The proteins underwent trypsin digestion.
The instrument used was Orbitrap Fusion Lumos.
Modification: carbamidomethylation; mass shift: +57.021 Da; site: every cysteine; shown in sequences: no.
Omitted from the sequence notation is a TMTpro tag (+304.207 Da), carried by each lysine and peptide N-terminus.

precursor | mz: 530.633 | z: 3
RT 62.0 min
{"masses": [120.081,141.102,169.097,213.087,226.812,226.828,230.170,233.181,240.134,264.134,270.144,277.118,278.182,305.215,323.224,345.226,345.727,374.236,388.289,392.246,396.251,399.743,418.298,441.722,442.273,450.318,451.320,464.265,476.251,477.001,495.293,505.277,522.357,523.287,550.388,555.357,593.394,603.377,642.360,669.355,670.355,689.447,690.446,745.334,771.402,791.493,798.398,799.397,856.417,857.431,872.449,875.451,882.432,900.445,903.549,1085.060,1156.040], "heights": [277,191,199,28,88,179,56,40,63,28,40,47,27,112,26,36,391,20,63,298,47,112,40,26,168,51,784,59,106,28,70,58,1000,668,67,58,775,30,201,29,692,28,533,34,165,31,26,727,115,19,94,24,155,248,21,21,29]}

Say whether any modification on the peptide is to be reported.
Nope.

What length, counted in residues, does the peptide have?
It has 9 residues.

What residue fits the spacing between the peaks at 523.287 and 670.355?
Observed difference: 147.068. Matching residue: phenylalanine (F). Residue mass: 147.068.

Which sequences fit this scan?
SMFETPAAK (99%)

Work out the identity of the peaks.
- 120.081: immonium F
- 141.102: int(PA-CO)
- 169.097: int(PA)
- 240.134: int(PAA)
- 270.144: int(TPA)
- 277.118: int(FE)
- 305.215: cleaved tag
- 345.727: y4²⁺
- 392.246: b1
- 396.251: y5²⁺
- 451.320: y1
- 495.293: a2
- 505.277: b2-H2O
- 522.357: y2
- 523.287: b2
- 593.394: y3
- 642.360: a3
- 670.355: b3
- 690.446: y4
- 771.402: a4
- 791.493: y5
- 799.397: b4
- 872.449: a5
- 882.432: b5-H2O
- 900.445: b5

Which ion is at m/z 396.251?
mz=396.251; ion=y5²⁺; description=the last 5 residues (TPAAK), charge 2+